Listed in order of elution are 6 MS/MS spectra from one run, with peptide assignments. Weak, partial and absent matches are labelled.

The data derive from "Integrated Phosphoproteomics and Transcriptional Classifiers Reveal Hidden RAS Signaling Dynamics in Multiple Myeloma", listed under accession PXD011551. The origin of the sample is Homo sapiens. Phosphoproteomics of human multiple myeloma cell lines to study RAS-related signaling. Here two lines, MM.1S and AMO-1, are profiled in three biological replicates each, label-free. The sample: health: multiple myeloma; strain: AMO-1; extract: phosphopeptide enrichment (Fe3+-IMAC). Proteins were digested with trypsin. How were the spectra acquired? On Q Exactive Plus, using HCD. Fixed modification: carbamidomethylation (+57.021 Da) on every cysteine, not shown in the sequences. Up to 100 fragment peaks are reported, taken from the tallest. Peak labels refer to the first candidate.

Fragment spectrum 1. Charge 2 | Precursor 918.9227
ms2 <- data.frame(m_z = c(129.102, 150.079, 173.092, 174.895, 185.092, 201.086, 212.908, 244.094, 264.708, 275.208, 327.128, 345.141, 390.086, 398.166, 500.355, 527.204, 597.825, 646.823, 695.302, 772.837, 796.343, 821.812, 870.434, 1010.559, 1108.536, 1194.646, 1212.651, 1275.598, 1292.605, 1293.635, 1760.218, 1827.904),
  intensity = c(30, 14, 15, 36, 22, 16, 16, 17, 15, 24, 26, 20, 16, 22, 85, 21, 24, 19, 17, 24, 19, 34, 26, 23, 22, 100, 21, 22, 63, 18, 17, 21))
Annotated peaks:
* 275.208 = y2 +KK
* 500.355 = y4 +PK
* 1108.536 = y9
* 1292.605 = y11 +PS
* 646.823 = y11^2
* 201.086 = b2 +AE
* 129.102 = y1-H2O
* 1010.559 = y9-H3PO4
* 1194.646 = y11-H3PO4
* 1275.598 = y11-NH3
* 597.825 = y11-H3PO4^2
* 527.204 = b6-H2O
* 173.092 = a2
* 185.092 = internal PS
* 244.094 = internal NE
* 345.141 = internal DGAT
Peptide candidates: {"AEDGATPSPSNET(+79.97)PKKK": "75%", "AEDGATPSPS(+79.97)NETPKKK": "15%"}

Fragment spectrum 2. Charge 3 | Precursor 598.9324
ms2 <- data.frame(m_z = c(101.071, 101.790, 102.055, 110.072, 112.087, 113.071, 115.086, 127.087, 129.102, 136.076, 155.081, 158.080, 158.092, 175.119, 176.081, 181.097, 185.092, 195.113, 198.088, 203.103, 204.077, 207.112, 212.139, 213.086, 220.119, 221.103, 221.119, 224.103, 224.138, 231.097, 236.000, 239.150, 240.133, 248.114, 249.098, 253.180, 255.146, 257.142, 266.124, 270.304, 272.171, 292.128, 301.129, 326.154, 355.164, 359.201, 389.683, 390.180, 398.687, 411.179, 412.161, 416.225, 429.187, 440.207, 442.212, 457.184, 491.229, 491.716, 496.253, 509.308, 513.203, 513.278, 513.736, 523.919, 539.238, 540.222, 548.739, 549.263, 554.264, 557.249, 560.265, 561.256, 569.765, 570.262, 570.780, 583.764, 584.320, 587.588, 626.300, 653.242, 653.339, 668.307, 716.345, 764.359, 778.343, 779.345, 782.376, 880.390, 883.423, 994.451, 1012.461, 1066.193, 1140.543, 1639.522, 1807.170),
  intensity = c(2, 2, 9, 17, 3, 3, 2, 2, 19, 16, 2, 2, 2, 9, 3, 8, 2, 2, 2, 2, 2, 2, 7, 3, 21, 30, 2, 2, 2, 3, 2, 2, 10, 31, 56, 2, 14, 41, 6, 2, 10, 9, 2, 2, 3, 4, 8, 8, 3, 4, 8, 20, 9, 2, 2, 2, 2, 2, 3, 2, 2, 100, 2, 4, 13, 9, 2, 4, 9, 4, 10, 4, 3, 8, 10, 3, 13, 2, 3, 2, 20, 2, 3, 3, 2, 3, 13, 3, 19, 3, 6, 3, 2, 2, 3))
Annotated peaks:
* 175.119 = y1 +R
* 272.171 = y2 +P
* 359.201 = y3 +S
* 416.225 = y4 +G
* 513.278 = y5 +P
* 257.142 = y5^2
* 584.320 = y6 +A
* 266.124 = b2 +QH
* 429.187 = b3 +Y
* 557.249 = b4 +Q
* 158.092 = y1-NH3
* 255.146 = y2-NH3
* 496.253 = y5-NH3
* 653.339 = y7-H3PO4
* 782.376 = y8-H3PO4
* 883.423 = y9-H3PO4
* 442.212 = y9-H3PO4^2
* 1012.461 = y10-H3PO4
* 570.780 = y11-H3PO4^2
* 716.345 = y13-H3PO4^2
* 248.114 = b2-H2O
* 249.098 = b2-NH3
* 411.179 = b3-H2O
* 412.161 = b3-NH3
* 539.238 = b4-H2O
* 540.222 = b4-NH3
* 668.307 = b5-NH3
* 398.687 = b6-H2O^2
* 513.736 = b8-H2O^2
* 101.071 = a1
* 127.087 = internal PG-CO
* 155.081 = internal PG
* 185.092 = internal SP
* 203.103 = internal ET-CO
* 213.086 = internal ET-H2O
* 231.097 = internal ET
* 292.128 = internal YQ
* 301.129 = internal HY
* 549.263 = internal YQKE
* 102.055 = imm. E
* 110.072 = imm. H
* 112.087 = imm. R-NH3
* 136.076 = imm. Y
Peptide candidates: {"QHYQKETES(+79.97)APGSPR": "90%", "QHYQKET(+79.97)ESAPGSPR": "5%"}

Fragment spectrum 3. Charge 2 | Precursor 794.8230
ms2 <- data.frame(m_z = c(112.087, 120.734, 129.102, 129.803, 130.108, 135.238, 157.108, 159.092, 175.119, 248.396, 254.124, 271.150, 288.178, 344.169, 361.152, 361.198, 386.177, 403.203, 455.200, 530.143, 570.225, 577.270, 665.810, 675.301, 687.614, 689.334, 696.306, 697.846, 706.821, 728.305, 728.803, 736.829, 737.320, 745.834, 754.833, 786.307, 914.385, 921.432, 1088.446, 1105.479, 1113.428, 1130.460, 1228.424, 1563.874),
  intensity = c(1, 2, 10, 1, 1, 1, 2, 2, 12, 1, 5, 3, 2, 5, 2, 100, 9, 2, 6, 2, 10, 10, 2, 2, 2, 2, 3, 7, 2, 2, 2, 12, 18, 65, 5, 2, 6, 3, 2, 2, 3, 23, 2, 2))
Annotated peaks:
* 175.119 = y1 +R
* 361.198 = y2 +W
* 577.270 = y4 +TD
* 921.432 = y7 +KTD
* 271.150 = b2 +NR
* 386.177 = b3 +D
* 1113.428 = b9
* 157.108 = y1-H2O
* 344.169 = y2-NH3
* 1105.479 = y9-H3PO4
* 728.803 = y11-H2O^2
* 254.124 = b2-NH3
* 455.200 = b4-H3PO4
* 570.225 = b5-H3PO4
* 914.385 = b8-H3PO4
* 1130.460 = b10-H3PO4
* 745.834 = prec-H3PO4^2
* 786.307 = prec-NH3^2
* 112.087 = imm. R-NH3
* 159.092 = imm. W
Peptide candidates: {"NRDS(+79.97)DKTDTDWR": "99%"}

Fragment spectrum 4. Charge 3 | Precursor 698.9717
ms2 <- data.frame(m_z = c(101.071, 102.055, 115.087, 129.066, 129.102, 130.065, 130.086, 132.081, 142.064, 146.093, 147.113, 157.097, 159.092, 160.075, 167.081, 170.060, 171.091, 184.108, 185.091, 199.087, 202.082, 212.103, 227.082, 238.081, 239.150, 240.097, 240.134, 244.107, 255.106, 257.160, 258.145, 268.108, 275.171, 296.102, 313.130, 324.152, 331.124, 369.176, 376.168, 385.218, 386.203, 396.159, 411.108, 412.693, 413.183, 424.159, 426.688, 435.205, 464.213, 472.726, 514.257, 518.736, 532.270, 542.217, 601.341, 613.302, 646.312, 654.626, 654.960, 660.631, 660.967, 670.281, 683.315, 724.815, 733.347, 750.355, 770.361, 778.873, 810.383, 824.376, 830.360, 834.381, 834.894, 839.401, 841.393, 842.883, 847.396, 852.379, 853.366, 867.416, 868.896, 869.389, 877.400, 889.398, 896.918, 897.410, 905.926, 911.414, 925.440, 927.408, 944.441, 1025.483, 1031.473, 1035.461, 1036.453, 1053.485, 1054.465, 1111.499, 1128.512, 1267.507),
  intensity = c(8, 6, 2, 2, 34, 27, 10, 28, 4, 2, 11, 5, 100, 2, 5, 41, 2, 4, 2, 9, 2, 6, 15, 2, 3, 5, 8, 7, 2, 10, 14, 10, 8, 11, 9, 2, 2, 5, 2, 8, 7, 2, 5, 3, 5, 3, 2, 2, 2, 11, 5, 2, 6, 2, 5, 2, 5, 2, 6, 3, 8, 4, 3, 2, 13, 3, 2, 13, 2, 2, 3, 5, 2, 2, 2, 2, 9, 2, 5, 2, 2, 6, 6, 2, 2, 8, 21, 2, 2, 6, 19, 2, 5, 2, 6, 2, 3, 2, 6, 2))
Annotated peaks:
* 147.113 = y1 +K
* 275.171 = y2 +Q
* 532.270 = y4 +EQ
* 646.312 = y5 +N
* 733.347 = y6 +S
* 847.396 = y7 +N
* 944.441 = y8 +P
* 472.726 = y8^2
* 1031.473 = y9 +S
* 1128.512 = y10 +P
* 750.355 = y13^2 +NRT
* 778.873 = y14^2 +G
* 244.107 = b2 +WG
* 411.108 = b3 +S(+79.97)
* 129.102 = y1-H2O
* 130.086 = y1-NH3
* 257.160 = y2-H2O
* 258.145 = y2-NH3
* 385.218 = y3-H2O
* 386.203 = y3-NH3
* 514.257 = y4-H2O
* 830.360 = y7-NH3
* 927.408 = y8-NH3
* 464.213 = y8-NH3^2
* 1111.499 = y10-NH3
* 770.361 = y14-NH3^2
* 834.381 = y15-NH3^2
* 877.400 = y16-H3PO4^2
* 905.926 = y17-H3PO4^2
* 313.130 = b3-H3PO4
* 869.389 = b8-H3PO4
* 435.205 = b8-H3PO4^2
* 1053.485 = b10-H3PO4
* 157.097 = internal PS-CO
* 167.081 = internal PS-H2O
* 184.108 = internal PN-CO
* 185.091 = internal PS
* 202.082 = internal NS
* 212.103 = internal PN
* 331.124 = internal SNE
* 542.217 = internal PNSNE
* 670.281 = internal PNSNEQ
* 101.071 = imm. Q
* 102.055 = imm. E
* 159.092 = imm. W
Peptide candidates: {"WGS(+79.97)QGNRTPSPNSNEQQK": "99%"}

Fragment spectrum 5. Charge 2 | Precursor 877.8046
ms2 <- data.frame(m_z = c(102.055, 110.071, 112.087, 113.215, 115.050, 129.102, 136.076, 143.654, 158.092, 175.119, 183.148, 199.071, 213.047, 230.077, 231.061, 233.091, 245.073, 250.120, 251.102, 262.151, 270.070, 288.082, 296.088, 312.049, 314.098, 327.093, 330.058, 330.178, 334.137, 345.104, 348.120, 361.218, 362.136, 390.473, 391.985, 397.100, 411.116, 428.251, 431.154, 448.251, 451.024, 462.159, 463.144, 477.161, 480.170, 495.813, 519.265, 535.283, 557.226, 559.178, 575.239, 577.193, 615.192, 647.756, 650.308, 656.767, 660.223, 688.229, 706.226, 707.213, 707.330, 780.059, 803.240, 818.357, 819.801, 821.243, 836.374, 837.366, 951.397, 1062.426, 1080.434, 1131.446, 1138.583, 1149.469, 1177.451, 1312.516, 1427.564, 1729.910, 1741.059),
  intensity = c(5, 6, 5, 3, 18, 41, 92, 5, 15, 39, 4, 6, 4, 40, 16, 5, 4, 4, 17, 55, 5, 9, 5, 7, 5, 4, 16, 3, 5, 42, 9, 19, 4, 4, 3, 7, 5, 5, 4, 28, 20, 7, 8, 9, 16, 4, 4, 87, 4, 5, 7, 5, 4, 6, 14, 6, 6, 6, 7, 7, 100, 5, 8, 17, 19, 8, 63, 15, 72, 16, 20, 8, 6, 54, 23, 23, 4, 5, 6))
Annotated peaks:
* 175.119 = y1 +R
* 262.151 = y2 +S
* 361.218 = y3 +V
* 448.251 = y4 +S
* 535.283 = y5 +S
* 650.308 = y6 +D
* 707.330 = y7 +G
* 836.374 = y8 +E
* 951.397 = y9 +D
* 1080.434 = y10 +E
* 115.050 = b2 +GG
* 230.077 = b3 +D
* 345.104 = b4 +D
* 158.092 = y1-NH3
* 818.357 = y8-H2O
* 1062.426 = y10-H2O
* 1149.469 = y11-H3PO4
* 575.239 = y11-H3PO4^2
* 1312.516 = y12-H3PO4
* 656.767 = y12-H3PO4^2
* 1427.564 = y13-H3PO4
* 327.093 = b4-H2O
* 577.193 = b6-H3PO4
* 706.226 = b7-H3PO4
* 231.061 = internal DD
* 288.082 = internal GDD
* 102.055 = imm. E
* 112.087 = imm. R-NH3
* 136.076 = imm. Y
Peptide candidates: {"GGDDYS(+79.97)EDEGDSSVSR": "99%"}

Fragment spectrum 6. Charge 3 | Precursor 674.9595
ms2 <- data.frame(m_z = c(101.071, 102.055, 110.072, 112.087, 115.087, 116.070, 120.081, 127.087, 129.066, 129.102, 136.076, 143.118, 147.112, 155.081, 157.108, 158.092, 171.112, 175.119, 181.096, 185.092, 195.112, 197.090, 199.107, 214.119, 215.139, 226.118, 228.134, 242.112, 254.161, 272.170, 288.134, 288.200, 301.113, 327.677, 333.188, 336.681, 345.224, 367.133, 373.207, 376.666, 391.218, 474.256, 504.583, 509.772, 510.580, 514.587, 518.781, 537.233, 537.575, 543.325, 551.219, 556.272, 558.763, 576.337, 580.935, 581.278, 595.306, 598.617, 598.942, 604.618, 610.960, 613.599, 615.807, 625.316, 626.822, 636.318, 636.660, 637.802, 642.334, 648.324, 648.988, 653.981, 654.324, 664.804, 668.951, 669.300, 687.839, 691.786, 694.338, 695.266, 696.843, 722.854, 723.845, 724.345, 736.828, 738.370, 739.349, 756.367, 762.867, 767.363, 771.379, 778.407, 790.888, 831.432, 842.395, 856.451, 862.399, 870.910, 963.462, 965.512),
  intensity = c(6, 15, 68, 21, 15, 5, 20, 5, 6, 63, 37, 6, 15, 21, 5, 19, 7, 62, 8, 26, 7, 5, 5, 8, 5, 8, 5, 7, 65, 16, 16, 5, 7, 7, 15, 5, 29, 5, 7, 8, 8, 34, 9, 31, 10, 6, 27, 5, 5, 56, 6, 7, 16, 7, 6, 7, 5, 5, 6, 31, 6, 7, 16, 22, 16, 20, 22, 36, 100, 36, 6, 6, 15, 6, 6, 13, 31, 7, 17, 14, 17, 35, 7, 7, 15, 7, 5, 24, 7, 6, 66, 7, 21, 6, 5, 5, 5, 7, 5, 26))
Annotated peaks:
* 175.119 = y1 +R
* 333.188 = y3 +AS
* 543.325 = y5 +PL
* 272.170 = y5^2
* 558.763 = y9^2
* 664.804 = y11^2 +PD
* 736.828 = y13^2 +GS
* 613.599 = y17^3
* 185.092 = b2 +(+42.01)-AA
* 242.112 = b3 +G
* 551.219 = b6 +GDH
* 695.266 = b8 +GS
* 157.108 = y1-H2O
* 158.092 = y1-NH3
* 509.772 = y9-H3PO4^2
* 615.807 = y11-H3PO4^2
* 687.839 = y13-H3PO4^2
* 756.367 = y14-H3PO4^2
* 842.395 = y16-H3PO4^2
* 870.910 = y17-H3PO4^2
* 691.786 = b14-H3PO4^2
* 214.119 = a3
* 668.951 = prec-H2O^3
* 301.113 = internal AGGD
* 367.133 = internal GGDH
* 110.072 = imm. H
* 112.087 = imm. R-NH3
* 136.076 = imm. Y
Peptide candidates: {"(+42.01)-AAGGDHGSPDSYRS(+79.97)PLASR": "90%", "(+42.01)-AAGGDHGSPDS(+79.97)YRSPLASR": "10%"}